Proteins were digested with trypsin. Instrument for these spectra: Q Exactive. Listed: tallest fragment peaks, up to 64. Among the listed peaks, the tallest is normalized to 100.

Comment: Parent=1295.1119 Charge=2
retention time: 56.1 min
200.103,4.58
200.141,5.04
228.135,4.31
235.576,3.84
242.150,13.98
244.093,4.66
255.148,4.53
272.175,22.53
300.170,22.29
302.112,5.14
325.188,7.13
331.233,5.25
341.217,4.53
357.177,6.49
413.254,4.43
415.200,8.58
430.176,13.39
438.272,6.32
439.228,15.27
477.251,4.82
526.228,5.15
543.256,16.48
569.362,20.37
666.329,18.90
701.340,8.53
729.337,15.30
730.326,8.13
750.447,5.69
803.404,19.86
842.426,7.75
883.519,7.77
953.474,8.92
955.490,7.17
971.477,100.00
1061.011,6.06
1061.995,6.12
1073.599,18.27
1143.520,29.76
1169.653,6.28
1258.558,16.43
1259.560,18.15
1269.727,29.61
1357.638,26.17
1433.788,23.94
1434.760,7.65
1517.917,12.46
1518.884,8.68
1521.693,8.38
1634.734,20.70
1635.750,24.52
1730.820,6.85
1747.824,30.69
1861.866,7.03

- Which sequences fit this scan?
  WLQDWILNYVDGDPAHSTETTK (99%)

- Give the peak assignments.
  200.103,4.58 unassigned
200.141,5.04 int(LN-CO)
228.135,4.31 int(LN)
235.576,3.84 unassigned
242.150,13.98 int(LQ)
244.093,4.66 int(QD)
255.148,4.53 unassigned
272.175,22.53 a2
300.170,22.29 b2
302.112,5.14 int(DW)
325.188,7.13 unassigned
331.233,5.25 unassigned
341.217,4.53 int(ILN)
357.177,6.49 int(LQD)
413.254,4.43 int(WIL)
415.200,8.58 int(DWI)
430.176,13.39 int(QDW)
438.272,6.32 unassigned
439.228,15.27 unassigned
477.251,4.82 unassigned
526.228,5.15 b4-NH3
543.256,16.48 b4
569.362,20.37 unassigned
666.329,18.90 y6
701.340,8.53 a5
729.337,15.30 b5
730.326,8.13 unassigned
750.447,5.69 unassigned
803.404,19.86 y7
842.426,7.75 b6
883.519,7.77 unassigned
953.474,8.92 y9-H2O
955.490,7.17 b7
971.477,100.00 y9
1061.011,6.06 unassigned
1061.995,6.12 unassigned
1073.599,18.27 unassigned
1143.520,29.76 y11
1169.653,6.28 unassigned
1258.558,16.43 y12
1259.560,18.15 y12 isotope
1269.727,29.61 unassigned
1357.638,26.17 y13
1433.788,23.94 unassigned
1434.760,7.65 unassigned
1517.917,12.46 unassigned
1518.884,8.68 unassigned
1521.693,8.38 unassigned
1634.734,20.70 y15
1635.750,24.52 y15 isotope
1730.820,6.85 y16-NH3
1747.824,30.69 y16
1861.866,7.03 unassigned

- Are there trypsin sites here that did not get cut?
  Zero missed sites.

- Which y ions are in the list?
  y6, y7, y9, y11, y12, y13, y15 and y16.

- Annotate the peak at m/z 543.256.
  That peak, m/z 543.256, is b4: the first 4 residues (WLQD), charge 1+.

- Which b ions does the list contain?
  b2, b4, b5, b6 and b7.